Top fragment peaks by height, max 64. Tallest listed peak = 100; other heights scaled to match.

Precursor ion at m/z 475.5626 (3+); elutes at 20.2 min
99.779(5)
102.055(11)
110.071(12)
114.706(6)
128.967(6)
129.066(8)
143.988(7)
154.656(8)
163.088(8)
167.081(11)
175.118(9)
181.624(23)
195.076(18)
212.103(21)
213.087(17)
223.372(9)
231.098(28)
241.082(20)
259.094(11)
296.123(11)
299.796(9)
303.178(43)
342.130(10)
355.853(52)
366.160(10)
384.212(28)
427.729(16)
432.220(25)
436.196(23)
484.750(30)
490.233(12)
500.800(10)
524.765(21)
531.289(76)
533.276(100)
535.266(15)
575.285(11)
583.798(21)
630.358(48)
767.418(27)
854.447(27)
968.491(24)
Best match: EETPNSHVVEQR (0.99)
Elemental formula: C58H93N19O23 | Calculated mass: 1423.6692 Da | Precursor mass error: -2.2 ppm | Explained intensity: 80% | Observed mass: 1423.666 Da | Residues whose order the peaks leave open: none
Peak annotations:
mz,ion
102.055,a1+
110.071,immonium H
175.118,y1+
212.103,internal PN
231.098,a2+
241.082,b2-H2O+
259.094,b2+
303.178,y2+
342.130,b3-H2O+
355.853,y9+++
384.212,y6++
427.729,y7++
432.220,y3+
436.196,internal PNSH
484.750,y8++
524.765,y9-NH3++
531.289,y4+
533.276,y9++
535.266,internal PNSHV
575.285,y10-NH3++
583.798,y10++
630.358,y5+
767.418,y6+
854.447,y7+
968.491,y8+

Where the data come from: The analysed material came from Arabidopsis thaliana. Experimental condition: genotype: DCS2 overexpression (YFP tag); treatment: immunoprecipitation bait DCS2 (YFP tag). The digest was prepared with trypsin. Run on Orbitrap Fusion, fragmented with HCD.